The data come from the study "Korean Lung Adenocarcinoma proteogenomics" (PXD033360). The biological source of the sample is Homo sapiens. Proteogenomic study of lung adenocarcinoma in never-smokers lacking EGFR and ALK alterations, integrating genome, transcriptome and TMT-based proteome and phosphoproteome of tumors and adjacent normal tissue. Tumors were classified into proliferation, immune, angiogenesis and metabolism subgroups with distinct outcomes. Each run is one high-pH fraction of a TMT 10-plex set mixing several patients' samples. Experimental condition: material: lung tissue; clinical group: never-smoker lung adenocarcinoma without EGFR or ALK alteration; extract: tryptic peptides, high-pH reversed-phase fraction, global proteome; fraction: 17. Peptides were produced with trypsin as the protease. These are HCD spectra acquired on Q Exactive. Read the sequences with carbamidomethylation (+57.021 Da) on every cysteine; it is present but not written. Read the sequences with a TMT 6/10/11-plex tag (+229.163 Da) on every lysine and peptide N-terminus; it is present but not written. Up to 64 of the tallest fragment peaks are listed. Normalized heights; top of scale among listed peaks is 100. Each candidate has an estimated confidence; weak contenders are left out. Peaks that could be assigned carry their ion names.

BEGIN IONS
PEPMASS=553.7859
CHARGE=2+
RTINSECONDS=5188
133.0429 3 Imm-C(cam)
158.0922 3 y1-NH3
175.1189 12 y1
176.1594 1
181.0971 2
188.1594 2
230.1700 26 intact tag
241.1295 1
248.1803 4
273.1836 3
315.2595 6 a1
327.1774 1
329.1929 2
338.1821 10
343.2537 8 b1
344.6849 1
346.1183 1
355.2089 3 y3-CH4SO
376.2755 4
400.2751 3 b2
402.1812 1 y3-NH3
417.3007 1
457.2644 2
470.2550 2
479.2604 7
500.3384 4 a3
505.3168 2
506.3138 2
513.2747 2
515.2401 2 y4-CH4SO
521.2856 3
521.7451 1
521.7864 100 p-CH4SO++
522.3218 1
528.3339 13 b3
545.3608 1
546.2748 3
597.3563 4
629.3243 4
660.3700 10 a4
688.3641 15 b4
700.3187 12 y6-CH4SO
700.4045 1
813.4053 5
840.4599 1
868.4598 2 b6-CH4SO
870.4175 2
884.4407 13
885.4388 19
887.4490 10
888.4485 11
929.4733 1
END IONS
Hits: {"IGQCPM(ox)R": "95%"}
Theoretical neutral mass: 1105.5575 Da
Precursor error: -0.3 ppm
Cleavages seen: 5 of 6
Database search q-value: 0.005
Protein: Lambda-crystallin homolog (CRYL1, Q9Y2S2)
Position in protein: 179-185
Taxon: Homo sapiens